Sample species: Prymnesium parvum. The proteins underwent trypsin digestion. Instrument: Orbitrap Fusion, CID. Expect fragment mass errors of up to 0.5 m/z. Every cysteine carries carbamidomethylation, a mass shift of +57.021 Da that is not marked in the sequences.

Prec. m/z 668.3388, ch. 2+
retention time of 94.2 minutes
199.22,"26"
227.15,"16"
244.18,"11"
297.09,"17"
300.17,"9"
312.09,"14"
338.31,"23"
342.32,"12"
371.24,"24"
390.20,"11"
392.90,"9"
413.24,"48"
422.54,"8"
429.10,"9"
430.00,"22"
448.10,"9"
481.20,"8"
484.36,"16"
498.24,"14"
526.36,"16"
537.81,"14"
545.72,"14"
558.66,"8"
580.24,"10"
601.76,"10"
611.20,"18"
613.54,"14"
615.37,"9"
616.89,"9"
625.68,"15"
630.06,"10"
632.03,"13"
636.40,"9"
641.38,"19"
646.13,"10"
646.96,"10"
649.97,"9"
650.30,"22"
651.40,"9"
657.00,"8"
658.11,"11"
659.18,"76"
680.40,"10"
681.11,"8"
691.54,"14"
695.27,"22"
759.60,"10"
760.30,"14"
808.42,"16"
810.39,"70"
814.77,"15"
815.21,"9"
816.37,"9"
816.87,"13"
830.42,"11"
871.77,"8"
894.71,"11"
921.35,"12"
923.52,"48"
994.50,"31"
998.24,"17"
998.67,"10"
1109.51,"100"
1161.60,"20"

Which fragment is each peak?
199.22 is a2, 227.15 is b2, 338.31 is y2, 342.32 is b3, 413.24 is b4, 526.36 is b5, 580.24 is y4, 641.38 is b6, 659.18 is parent-H2O^2+, 695.27 is y5, 810.39 is y6, 923.52 is y7, 994.50 is y8, 998.67 is b9, 1109.51 is y9, 1161.60 is b10

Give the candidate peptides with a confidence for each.
* LLDALDDELYR (confidence 99%)

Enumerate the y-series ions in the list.
y2, y4, y5, y6, y7, y8 and y9.

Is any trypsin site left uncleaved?
It has none.

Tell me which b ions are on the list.
b2, b3, b4, b5, b6, b9 and b10.